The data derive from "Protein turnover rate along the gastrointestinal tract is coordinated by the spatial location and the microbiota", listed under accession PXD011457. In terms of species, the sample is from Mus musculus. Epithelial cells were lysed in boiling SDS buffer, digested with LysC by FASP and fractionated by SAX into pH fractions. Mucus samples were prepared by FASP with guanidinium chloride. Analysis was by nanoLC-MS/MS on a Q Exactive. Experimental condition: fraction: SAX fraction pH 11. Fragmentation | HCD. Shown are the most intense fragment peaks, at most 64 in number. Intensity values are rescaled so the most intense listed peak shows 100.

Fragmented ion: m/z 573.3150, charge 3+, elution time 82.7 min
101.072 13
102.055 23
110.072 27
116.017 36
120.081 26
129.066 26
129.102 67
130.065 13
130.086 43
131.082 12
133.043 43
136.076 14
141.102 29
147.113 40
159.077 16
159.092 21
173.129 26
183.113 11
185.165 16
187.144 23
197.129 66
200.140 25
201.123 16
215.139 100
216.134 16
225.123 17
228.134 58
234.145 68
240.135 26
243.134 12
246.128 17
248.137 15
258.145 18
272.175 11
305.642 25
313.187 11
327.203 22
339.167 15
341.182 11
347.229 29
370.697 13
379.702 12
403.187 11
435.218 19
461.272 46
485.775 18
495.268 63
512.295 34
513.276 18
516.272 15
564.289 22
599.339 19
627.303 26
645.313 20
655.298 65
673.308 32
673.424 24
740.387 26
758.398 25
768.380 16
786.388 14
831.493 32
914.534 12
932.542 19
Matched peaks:
mz,ion
147.113,y1 +K
234.145,y2 +S
347.229,y3 +I
461.272,y4 +N
673.424,y6 +VL
831.493,y8 +GT
932.542,y9 +T
243.134,b2 +EI
513.276,b4 +NR
673.308,b5 +C[+57.0215]
786.388,b6 +I
129.102,y1-H2O
130.086,y1-NH3
216.134,y2-H2O
914.534,y9-H2O
225.123,b2-H2O
339.167,b3-H2O
495.268,b4-H2O
248.137,b4-H2O 2+
655.298,b5-H2O
768.380,b6-H2O
435.218,b7-H2O 2+
102.055,a1
215.139,a2
645.313,a5
758.398,a6
131.082,int. TG-CO
159.077,int. TG
173.129,int. TV-CO
183.113,int. TV-H2O
200.140,int. IN-CO
201.123,int. TV
228.134,int. IN
240.135,int. GTV-H2O
258.145,int. GTV
327.203,int. VLN
133.043,imm. C(cam)
Proposed sequence: EINRC[+57.0215]ITGTVLNISK - confident
Modified residues: carbamidomethylation on C5
Calculated monoisotopic mass: 1716.9193 Da
Precursor mass error: +2.3 ppm
Intensity explained: 66%
Backbone bonds with an ion: 10 of 14
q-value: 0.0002
Measured neutral mass: 1716.923 Da
Residues the ladder does not order: E1-I2, N3-R4, G8-T9, V10-L11